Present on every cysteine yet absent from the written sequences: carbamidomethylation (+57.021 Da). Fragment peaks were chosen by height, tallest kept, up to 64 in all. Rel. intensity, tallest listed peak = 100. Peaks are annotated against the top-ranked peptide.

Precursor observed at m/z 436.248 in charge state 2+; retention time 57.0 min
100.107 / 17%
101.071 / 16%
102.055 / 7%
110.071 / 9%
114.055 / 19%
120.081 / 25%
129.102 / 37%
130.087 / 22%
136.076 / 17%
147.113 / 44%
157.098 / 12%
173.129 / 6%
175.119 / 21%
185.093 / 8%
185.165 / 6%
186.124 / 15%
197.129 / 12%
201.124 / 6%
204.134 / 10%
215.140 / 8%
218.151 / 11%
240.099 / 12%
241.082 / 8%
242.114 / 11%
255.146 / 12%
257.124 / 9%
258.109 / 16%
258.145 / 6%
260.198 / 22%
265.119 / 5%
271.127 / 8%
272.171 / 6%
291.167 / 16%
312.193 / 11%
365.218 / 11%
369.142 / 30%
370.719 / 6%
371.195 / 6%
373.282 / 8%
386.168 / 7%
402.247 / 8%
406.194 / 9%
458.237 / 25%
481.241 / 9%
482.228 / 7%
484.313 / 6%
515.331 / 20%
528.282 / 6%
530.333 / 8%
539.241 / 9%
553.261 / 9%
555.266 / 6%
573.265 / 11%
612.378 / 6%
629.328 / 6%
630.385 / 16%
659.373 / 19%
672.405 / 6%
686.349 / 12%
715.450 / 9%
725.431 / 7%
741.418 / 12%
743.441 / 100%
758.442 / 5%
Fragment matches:
147.113,y1 +K
260.198,y2 +I
373.282,y3 +I
630.385,y5 +EQ
758.442,y6 +Q
114.055,b1 +(ac)-A
242.114,b2 +Q
129.102,y1-18
130.087,y1-17
484.313,y4-17
612.378,y5-18
741.418,y6-17
370.719,y6-18^2
371.195,EQI internal
386.168,QEQ internal
101.071,immonium Q
102.055,immonium E
Candidate peptides:
#1 (ac)-AQEQIIK: high
Explained intensity: 29% | Bond coverage: 5 of 6 | Protein: Protein FAM136A (g.19859, A0A1B6FK19) | Observed mass: 870.481 Da

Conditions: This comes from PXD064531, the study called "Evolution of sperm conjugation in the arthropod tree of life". Experimental condition: organism: Cuerna striata; material: spermatostyles (pooled from several males); extract: SDS-PAGE gel slice, in-gel tryptic digest; fraction: gel slice 4. The proteins were cleaved with trypsin. Instrument | Orbitrap Fusion Lumos.